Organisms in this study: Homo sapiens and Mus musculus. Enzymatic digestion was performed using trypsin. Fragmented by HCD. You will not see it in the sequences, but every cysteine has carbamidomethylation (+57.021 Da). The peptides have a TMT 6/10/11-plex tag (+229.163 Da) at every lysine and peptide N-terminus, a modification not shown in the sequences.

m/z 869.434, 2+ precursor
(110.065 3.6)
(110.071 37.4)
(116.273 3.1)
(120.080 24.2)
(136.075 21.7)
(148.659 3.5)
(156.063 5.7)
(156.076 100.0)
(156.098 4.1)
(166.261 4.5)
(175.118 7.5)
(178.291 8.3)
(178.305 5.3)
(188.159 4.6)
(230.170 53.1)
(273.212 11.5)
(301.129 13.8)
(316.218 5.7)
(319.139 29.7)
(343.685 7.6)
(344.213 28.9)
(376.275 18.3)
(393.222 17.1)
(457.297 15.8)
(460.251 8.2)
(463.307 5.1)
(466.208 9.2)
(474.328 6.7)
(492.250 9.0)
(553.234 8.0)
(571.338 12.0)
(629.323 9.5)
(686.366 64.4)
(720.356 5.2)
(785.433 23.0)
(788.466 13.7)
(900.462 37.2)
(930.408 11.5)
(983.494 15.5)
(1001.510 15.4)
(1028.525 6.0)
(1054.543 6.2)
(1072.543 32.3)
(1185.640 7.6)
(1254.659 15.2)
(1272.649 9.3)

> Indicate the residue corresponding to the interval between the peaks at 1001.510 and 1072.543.
Difference 71.033, in line with alanine (A) (residue mass 71.037).

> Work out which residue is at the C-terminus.
Histidine, symbol H.

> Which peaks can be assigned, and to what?
y1 +H = 156.076 | y2 +Y = 319.139 | y3 +F = 466.208 | y4 +S = 553.234 | b1 +N = 344.213 | b2 +I = 457.297 | b3 +N = 571.338 | b4 +D = 686.366 | b5 +V = 785.433 | b6 +D = 900.462 | b7 +T = 1001.510 | b8 +A = 1072.543 | b10 +LS = 1272.649 | y2-H2O = 301.129 | b7-H2O = 983.494 | b8-H2O = 1054.543 | b10-H2O = 1254.659 | a1 = 316.218 | Imm-H = 110.071 | Imm-F = 120.080 | Imm-Y = 136.075 | whole tag = 230.170

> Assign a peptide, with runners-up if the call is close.
NINDVDTALSFYH (near certain)

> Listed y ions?
y1, y2, y3 and y4.

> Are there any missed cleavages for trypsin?
No missed cleavages.